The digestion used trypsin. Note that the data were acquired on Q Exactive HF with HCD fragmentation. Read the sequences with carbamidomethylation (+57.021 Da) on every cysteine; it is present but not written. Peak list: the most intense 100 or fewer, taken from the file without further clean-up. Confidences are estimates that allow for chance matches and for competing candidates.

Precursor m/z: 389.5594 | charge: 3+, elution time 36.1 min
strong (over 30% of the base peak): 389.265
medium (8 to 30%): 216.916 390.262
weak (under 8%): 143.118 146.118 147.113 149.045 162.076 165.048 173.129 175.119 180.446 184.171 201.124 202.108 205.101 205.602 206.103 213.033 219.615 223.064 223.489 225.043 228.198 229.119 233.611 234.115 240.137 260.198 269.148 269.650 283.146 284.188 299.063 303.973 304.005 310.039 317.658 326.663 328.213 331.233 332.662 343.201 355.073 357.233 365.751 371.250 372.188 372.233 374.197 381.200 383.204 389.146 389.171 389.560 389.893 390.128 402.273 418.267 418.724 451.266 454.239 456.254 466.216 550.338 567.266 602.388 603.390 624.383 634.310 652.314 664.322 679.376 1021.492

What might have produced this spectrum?
DRHGVSLAALK
How sure: 99%
Could also be: n/a

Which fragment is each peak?
y_1 at 147.113, b_3++ at 205.101, b_3++ M+1 at 205.602, b_4++ at 233.611, b_4++ M+1 at 234.115, y_2 at 260.198, b_5++ at 283.146, b_6-H2O++ at 317.658, b_6++ at 326.663, y_3 at 331.233, internal-SLAA at 343.201, b_7-H2O++ at 374.197, a_3 at 381.200, b_7++ at 383.204, p+++ at 389.560, p+++ M+1 at 389.893, y_4 at 402.273, b_8++ at 418.724, b_9++ at 454.239, b_4 at 466.216, y_6 at 602.388, y_6 M+1 at 603.390, b_6-H2O at 634.310, b_6 at 652.314

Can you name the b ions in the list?
b3, b4, b5, b6, b7, b8 and b9.